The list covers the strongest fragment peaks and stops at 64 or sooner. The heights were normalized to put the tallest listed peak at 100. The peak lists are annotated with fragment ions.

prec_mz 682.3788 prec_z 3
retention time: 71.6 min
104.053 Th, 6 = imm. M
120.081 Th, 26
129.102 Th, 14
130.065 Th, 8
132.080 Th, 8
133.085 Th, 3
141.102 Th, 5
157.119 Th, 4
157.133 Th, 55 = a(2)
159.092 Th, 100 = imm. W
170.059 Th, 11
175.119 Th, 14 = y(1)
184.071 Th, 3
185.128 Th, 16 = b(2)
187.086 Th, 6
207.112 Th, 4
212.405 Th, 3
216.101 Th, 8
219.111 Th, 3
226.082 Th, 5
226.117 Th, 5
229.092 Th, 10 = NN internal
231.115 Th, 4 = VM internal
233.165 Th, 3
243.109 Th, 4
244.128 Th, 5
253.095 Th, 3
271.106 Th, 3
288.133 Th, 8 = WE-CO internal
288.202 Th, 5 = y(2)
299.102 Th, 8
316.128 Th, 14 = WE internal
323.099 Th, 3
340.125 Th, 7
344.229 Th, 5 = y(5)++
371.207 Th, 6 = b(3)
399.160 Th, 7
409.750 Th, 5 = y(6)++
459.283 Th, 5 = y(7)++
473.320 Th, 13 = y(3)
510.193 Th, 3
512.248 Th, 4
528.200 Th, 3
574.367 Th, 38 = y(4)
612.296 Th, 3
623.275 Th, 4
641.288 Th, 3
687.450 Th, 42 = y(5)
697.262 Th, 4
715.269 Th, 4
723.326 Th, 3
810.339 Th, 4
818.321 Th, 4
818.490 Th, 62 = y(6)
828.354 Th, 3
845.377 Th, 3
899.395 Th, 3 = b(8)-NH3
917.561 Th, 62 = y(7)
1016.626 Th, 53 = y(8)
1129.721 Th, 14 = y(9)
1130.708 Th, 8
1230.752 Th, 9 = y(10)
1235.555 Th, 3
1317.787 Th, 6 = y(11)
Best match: ALWENNSTIVVMLTK[Carbamidomethyl]LR [highly likely, 90%]
Mods: carbamidomethylation on K15
Formula: C91H153N25O26S
Bond coverage: 13 of 16
Measured neutral mass: 2044.115 Da

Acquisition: Species listed for the study: Mus musculus and Rattus norvegicus. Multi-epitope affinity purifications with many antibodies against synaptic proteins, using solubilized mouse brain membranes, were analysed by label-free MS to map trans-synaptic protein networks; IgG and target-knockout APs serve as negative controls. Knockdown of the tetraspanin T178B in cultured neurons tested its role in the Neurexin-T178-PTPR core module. For digestion, trypsin was used.